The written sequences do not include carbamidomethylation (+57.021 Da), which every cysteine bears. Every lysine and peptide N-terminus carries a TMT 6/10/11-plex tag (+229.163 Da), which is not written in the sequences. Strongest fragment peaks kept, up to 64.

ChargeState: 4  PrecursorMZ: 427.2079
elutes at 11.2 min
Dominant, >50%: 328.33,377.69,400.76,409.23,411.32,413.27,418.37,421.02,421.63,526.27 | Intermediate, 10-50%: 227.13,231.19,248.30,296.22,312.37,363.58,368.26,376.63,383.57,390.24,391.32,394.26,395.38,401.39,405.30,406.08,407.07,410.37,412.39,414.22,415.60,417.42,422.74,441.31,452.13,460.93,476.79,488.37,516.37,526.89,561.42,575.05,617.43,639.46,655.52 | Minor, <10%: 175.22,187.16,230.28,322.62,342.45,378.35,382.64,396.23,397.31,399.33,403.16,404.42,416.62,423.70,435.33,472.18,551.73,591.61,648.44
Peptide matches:
- EEEHAPEPM[Oxidation]VHR: 99%
PTMs: oxidation on M9
Calculated monoisotopic mass: 1704.8093 Da
Mass error: -4.0 ppm
Share of listed intensity explained: 40%
Bond coverage: 9 of 11
From protein: Cardiomyopathy-associated protein 5 (Cmya5, Q70KF4)
Protein's organism: Mus musculus
Identified fragments: [(175.22, "y1"), (312.37, "y2"), (411.32, "y3"), (655.52, "y5"), (328.33, "y5^2"), (441.31, "y7^2"), (476.79, "y8^2"), (407.07, "y10^3"), (488.37, "b2"), (617.43, "b3"), (377.69, "b4^2"), (413.27, "b5^2"), (526.27, "b7^2"), (575.05, "b8^2"), (648.44, "b9^2"), (412.39, "y3 M+1")]

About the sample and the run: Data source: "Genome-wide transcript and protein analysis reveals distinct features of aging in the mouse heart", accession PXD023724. Derived from Mus musculus. Protease: trypsin. The instrument was Orbitrap Fusion, and the fragmentation method was CID. MS2 resolution: low (0.5 m/z tolerance).